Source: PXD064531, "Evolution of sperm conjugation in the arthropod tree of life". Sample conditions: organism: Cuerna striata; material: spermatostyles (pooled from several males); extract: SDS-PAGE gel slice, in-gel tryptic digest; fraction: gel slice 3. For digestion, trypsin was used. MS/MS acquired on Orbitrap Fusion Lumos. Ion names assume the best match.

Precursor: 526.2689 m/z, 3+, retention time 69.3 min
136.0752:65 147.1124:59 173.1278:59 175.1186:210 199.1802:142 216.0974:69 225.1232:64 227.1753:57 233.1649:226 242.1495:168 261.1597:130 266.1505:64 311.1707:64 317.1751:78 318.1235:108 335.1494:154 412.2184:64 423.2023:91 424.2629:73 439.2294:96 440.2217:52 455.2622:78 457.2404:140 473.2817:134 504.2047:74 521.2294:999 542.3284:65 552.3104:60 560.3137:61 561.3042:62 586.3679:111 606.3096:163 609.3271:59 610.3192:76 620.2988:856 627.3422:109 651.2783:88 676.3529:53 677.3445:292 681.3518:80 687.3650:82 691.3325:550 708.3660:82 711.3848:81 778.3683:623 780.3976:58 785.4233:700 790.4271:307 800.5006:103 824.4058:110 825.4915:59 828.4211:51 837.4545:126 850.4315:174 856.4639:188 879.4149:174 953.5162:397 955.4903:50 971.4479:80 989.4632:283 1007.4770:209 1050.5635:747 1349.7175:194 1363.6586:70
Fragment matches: {"175.1186": "y1", "216.0974": "NT internal", "225.1232": "b2-NH3", "242.1495": "b2", "318.1235": "y2-NH3", "335.1494": "y2", "439.2294": "b4-H2O", "457.2404": "b4", "504.2047": "y3-NH3", "521.2294": "y3", "552.3104": "b5-H2O", "610.3192": "b6-NH3", "620.2988": "y4", "627.3422": "b6", "681.3518": "b7-NH3", "691.3325": "y5", "778.3683": "y6", "879.4149": "y7", "989.4632": "y9-H2O", "1007.4770": "y9"}
First choice: IQNTIGATSAVWC[Carbamidomethyl]R [very high, 99%]
Chemical formula: C67H109N21O21S | Theoretical neutral mass: 1575.7828 Da | Precursor mass error: +1.3 ppm | Share of listed intensity explained: 46% | Bonds covered: 11 of 13 | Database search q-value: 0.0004 | From protein: Cytosol aminopeptidase (g.23098, A0A1B6G7K8) | Protein positions: 383-396 | Specificity: one end was not made by the enzyme | Order not fixed by the main ion series: I1-Q2, N3-T4